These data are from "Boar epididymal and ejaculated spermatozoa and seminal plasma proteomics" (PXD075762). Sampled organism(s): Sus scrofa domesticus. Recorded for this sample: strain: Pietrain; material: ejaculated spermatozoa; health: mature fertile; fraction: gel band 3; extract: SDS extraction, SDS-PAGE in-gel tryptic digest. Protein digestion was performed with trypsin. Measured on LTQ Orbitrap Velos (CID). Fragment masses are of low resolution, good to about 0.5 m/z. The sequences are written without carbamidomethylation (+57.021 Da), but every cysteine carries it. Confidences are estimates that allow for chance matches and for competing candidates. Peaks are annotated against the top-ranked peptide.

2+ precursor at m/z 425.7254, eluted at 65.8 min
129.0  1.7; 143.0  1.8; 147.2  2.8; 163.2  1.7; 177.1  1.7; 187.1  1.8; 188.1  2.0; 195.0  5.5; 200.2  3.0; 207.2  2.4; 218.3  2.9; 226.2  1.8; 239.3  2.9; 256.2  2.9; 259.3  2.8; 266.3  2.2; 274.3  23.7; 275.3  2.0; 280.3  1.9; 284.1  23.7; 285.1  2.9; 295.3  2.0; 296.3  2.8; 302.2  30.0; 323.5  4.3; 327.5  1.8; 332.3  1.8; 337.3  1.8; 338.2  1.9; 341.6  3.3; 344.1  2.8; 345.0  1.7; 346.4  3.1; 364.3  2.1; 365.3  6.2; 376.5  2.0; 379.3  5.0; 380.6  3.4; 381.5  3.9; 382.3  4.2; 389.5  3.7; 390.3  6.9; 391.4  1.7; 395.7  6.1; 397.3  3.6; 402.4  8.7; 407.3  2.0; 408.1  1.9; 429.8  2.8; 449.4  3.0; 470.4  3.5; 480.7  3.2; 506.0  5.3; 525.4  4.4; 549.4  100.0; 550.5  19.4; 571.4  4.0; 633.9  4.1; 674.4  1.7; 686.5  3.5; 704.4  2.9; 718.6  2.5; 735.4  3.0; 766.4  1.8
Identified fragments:
147.2: y(1)
218.3: y(2)
402.4: y(4)
549.4: y(5)
735.4: y(6)
302.2: b(2)
449.4: b(3)
704.4: b(6)
200.2: y(2)-H2O
284.1: b(2)-H2O
686.5: b(6)-H2O
274.3: a(2)
550.5: y(5) 13C
Proposed peptide: DWFALAK
P(correct): 0.95
Modified residues: none; Elemental formula: C42H59N9O10; Calculated monoisotopic mass: 849.4385 Da; Precursor mass error: -2.6 ppm; Explained intensity: 60%